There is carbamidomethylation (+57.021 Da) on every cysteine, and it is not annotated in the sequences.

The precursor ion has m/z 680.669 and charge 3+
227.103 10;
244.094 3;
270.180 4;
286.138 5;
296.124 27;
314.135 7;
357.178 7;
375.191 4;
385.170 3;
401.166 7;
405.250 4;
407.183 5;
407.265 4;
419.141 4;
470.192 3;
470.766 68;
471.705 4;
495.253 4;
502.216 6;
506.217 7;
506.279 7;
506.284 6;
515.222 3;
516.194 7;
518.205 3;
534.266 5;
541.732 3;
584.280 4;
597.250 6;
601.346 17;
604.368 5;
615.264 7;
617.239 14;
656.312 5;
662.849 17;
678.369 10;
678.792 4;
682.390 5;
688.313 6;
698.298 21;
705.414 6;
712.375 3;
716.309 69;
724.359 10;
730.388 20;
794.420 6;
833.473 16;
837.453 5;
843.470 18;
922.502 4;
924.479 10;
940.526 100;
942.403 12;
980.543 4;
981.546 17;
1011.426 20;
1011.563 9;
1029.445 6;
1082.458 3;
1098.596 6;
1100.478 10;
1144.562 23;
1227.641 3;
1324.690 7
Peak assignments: 407.265: y3; 601.346: y5; 730.388: y6; 843.470: y7; 940.526: y8; 470.766: y8++; 1011.563: y9; 506.284: y9++; 1098.596: y10; 1227.641: y11; 1324.690: y12; 662.849: y12++; 286.138: b3; 502.216: b5; 617.239: b6; 716.309: b7; 942.403: b9; 1029.445: b10; 1100.478: b11; 698.298: b7-H2O; 1011.426: b10-H2O; 1082.458: b11-H2O; 688.313: a7; 227.103: PE internal; 296.124: PES-H2O internal; 314.135: PES internal; 385.170: PESA internal; 401.166: PSTD internal; 419.141: STDD internal; 516.194: PSTDD internal; 534.266: PLEGH internal; 615.264: PSTDDV internal
Interpretation: TPSTDDVPESAPLEGHFLK
P(correct): 0.90
Next best: PTSTDDVPESAPLEGHFLK, probability 0.05
The order of two neighbouring residues is in doubt.
Mods: none; Elemental formula: C90H138N22O32; Cleavages seen: 12 of 18; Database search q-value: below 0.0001; Protein's organism: Arabidopsis thaliana

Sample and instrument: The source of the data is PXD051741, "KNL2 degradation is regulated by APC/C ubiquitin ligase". In terms of species, the sample is from Arabidopsis thaliana. Sample conditions: extract: IgG bead affinity purification, in-gel tryptic digest. Cleavage enzyme: trypsin. Acquisition instrument: maXis.